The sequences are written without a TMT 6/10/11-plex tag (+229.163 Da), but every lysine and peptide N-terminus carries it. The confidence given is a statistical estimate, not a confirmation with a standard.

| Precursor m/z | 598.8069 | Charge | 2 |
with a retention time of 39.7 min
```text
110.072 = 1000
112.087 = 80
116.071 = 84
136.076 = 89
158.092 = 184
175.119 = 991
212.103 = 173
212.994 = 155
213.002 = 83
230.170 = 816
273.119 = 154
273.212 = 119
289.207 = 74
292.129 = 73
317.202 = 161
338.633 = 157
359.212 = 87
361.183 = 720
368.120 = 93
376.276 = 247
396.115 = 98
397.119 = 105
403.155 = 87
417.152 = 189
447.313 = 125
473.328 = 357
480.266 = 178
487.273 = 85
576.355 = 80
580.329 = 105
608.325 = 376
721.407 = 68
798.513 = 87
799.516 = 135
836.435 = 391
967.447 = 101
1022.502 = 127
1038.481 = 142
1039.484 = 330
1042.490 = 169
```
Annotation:
175.119  y1
230.170  tag ion
361.183  y3
836.435  b5
608.325  b3
158.092  y1-NH3
480.266  b2
317.202  b1
273.119  y2-NH3
1022.502  b7
580.329  a3
136.076  imm Y
112.087  imm R-NH3
289.207  a1
292.129  internal YQ
721.407  b4
Assignment: SYQIDADR
Certainty: secure, 99%
Mods: only the fixed ones
Theoretical neutral mass: 1195.6036 Da
Explained intensity: 52%
Bond coverage: 6 of 7
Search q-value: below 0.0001
Protein: AMP deaminase (AMPD1, A0A9L0TJD4)
Residues: 322-329
Protein's organism: Equus caballus
Observed mass: 1195.599 Da
Order not shown by the fragments: A6-D7

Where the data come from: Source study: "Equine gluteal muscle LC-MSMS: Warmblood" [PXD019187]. The biological material was derived from Equus caballus. Snap-frozen gluteal muscle in RIPA buffer; FASP trypsin digest; C18 desalting; TMT10 labelling, pooled; OFFGEL fractionation into 12 fractions; EASY-nLC 1200 C18 nano-LC; Q Exactive HF-X, top 20 HCD. Conditions of this sample: strain: Warmblood; material: gluteus medius muscle; mixed groups: myofibrillar myopathy and control horses in one TMT10 set; extract: RIPA buffer protein extract, tryptic peptides. The digest was prepared with trypsin.